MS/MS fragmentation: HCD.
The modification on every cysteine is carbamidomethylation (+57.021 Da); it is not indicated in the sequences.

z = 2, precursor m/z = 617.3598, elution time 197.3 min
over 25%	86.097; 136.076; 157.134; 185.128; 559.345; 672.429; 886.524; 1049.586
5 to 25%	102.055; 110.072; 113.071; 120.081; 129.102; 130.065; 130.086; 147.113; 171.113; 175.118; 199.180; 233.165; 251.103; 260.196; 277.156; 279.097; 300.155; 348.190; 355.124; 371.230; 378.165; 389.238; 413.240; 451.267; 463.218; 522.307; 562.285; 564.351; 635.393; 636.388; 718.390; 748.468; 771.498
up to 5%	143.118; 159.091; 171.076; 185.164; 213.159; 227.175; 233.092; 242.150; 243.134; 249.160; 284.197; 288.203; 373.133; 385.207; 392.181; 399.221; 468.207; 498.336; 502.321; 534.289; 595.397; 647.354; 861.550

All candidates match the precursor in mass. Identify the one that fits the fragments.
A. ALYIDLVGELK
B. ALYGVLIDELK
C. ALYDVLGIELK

Answer: C

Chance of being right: 0.99
Annotated peaks: a2 157.13; immonium L/I 86.10; immonium Y 136.08; y5 559.35; b2 185.13; y9 1049.59; y6 672.43; y8 886.52; y7 771.50; int YD 279.10; y2 260.20; y1 147.11; y3 389.24; immonium E 102.06; y1-H2O 129.10; int YDV 378.17; int GIE 300.16; y3-H2O 371.23; b4 463.22; y1-NH3 130.09; int LY 277.16; int LGIE 413.24; int YD-CO 251.10; b3 348.19; b5 562.29; int LG 171.11; int LY-CO 249.16; y4 502.32; int IE 243.13; int VL-CO 185.16; int LG-CO 143.12; int VL 213.16; int LYD 392.18; int LGI 284.20; int DVLG 385.21; a5 534.29